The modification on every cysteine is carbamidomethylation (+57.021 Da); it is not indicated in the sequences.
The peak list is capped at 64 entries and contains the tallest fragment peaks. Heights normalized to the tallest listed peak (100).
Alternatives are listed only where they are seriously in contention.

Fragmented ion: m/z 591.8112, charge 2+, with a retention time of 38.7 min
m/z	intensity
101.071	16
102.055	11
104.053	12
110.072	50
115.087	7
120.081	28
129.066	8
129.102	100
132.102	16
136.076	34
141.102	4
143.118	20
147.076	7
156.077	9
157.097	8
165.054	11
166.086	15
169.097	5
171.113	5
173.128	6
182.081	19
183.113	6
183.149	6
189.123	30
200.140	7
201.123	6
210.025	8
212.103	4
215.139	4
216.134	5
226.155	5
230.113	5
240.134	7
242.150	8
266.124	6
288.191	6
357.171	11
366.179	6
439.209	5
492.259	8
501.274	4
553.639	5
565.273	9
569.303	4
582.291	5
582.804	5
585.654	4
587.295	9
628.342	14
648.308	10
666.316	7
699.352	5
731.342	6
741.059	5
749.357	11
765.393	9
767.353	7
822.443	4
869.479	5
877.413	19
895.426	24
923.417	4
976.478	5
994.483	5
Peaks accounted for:
  132.102 y1
  189.123 y2
  288.191 y3
  565.273 b5
  666.316 b6
  895.426 b8
  171.113 y2-H2O
  648.308 b6-H2O
  749.357 b7-H2O
  877.413 b8-H2O
  439.209 b8-H2O^2
  976.478 b9-H2O
  102.055 a1
  582.804 prec-H2O^2
  101.071 Imm-Q
  110.072 Imm-H
Interpretation: EAVHQTTQVGL
ID confidence: very high, 99%
PTMs: none
Formula: C50H83N15O18
Monoisotopic mass: 1181.6041 Da
Precursor mass error: +3.2 ppm
Cleavages seen: 5 of 10
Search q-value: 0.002
Protein match: Succinate--CoA ligase [ADP/GDP-forming] subunit alpha, mitochondrial (SUCLG1, P53597)
Order not shown by the fragments: E1-Q5, T7-Q8

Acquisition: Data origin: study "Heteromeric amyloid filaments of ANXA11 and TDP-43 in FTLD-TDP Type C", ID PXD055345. Sample: Homo sapiens. Experimental condition: material: prefrontal cortex, sarkosyl-insoluble filament extract; clinical group: FTLD-TDP type C; extract: sarkosyl-insoluble, chymotrypsin digest; fraction: 3. Protein digestion was performed with chymotrypsin. Spectra were acquired by HCD fragmentation; the instrument was Q Exactive Plus.